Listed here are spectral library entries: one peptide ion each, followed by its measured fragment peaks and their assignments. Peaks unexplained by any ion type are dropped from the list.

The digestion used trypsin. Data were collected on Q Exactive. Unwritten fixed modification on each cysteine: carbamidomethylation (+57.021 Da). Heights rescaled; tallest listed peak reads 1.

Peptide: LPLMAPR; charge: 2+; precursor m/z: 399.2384
104.053 | 0.01 M immonium; 158.092 | 0.04 y1-NH3; 175.119 | 0.13 y1; 183.149 | 0.64 a2; 211.143 | 0.36 b2;
217.136 | 0.04 LM-CO internal; 245.131 | 0.03 LM internal; 255.144 | 0.20 y2-NH3; 272.171 | 0.08 y2; 326.182 | 0.05 y3-NH3;
342.183 | 0.04 PLM internal; 342.696 | 0.35 y6²⁺; 343.204 | 0.26 y3; 413.218 | 0.02 PLMA internal; 474.248 | 1.00 y4;
587.332 | 0.76 y5; 684.384 | 0.33 y6
P(correct): 0.99